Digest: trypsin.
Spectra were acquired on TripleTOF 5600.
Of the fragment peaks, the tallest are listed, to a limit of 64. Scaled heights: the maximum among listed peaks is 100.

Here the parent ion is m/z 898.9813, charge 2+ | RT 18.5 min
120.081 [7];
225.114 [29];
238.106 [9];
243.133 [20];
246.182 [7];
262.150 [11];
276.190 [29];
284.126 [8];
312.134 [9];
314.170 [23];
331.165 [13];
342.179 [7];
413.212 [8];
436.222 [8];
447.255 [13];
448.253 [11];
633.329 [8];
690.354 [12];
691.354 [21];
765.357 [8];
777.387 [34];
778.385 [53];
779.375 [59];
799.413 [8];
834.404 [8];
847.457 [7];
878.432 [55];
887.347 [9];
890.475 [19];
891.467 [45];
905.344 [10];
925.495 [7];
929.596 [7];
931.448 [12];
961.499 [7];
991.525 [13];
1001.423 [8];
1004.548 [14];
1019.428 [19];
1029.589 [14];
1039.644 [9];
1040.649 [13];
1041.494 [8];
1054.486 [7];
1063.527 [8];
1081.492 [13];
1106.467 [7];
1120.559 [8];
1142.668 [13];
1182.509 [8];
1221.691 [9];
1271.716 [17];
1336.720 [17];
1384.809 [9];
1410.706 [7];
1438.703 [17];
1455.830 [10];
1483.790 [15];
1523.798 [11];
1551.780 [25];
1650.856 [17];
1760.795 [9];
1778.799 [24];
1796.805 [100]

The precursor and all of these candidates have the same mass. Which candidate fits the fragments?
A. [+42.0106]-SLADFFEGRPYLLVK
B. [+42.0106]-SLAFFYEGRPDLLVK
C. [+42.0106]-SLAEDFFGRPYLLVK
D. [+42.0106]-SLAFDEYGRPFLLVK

D, peptide [+42.0106]-SLAFDEYGRPFLLVK. A count of matched b and y ions gives 8 for A, 8 for B, 7 for C and 11 for D.

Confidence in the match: 0.99
Fragment ions:
- 120.081: immonium F
- 243.133: b2
- 246.182: y2
- 314.170: b3
- 890.475: prec-NH3 2+
- 929.596: y8
- 1081.492: b9
- 1221.691: y10
- 1336.720: y11
- 1410.706: a12
- 1438.703: b12
- 1483.790: y12
- 1551.780: b13
- 1650.856: b14